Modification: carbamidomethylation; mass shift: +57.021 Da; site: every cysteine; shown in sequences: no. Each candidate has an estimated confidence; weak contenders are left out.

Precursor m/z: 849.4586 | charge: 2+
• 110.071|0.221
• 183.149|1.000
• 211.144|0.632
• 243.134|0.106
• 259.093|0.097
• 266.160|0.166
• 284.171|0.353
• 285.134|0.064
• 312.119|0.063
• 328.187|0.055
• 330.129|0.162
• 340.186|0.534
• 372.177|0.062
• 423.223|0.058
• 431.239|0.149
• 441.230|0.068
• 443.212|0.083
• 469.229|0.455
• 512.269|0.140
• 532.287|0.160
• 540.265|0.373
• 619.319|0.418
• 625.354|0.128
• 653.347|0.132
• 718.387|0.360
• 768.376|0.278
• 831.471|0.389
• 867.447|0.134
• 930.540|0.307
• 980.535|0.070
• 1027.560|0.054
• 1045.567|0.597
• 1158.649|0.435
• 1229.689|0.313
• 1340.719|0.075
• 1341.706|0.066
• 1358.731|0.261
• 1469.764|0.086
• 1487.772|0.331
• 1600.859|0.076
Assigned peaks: H immonium 110.071 | a2 183.149 | b2 211.144 | LE internal 243.134 | EE internal 259.093 | y2-H2O 266.160 | y2 284.171 | FH internal 285.134 | EEA-H2O internal 312.119 | LDV internal 328.187 | EEA internal 330.129 | b3 340.186 | LEE internal 372.177 | y3 431.239 | a4 441.230 | LEEA internal 443.212 | b4 469.229 | a5 512.269 | y4 532.287 | b5 540.265 | y5 619.319 | a6 625.354 | b6 653.347 | y6 718.387 | b7 768.376 | y7 831.471 | b8 867.447 | y8 930.540 | b9 980.535 | y9-H2O 1027.560 | y9 1045.567 | y10 1158.649 | y11 1229.689 | y12-H2O 1340.719 | y12-NH3 1341.706 | y12 1358.731 | y13-H2O 1469.764 | y13 1487.772 | y14 1600.859
Likeliest peptide: PLEEALDVIVSTFHK - 0.99
Modified residues: none; Molecular formula: C78H124N18O24; Calculated monoisotopic mass: 1696.9036 Da; Error: -0.6 ppm; Matched intensity: 99%; Cleavages seen: 13 of 14; Protein: Protein S100-A4 (S100a4, P07091)

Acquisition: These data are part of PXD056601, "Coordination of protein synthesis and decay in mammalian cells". The sample comes from Mus musculus. Proteins were proteolysed with trypsin. The instrument in this experiment was Orbitrap Exploris 480; ions were fragmented by HCD.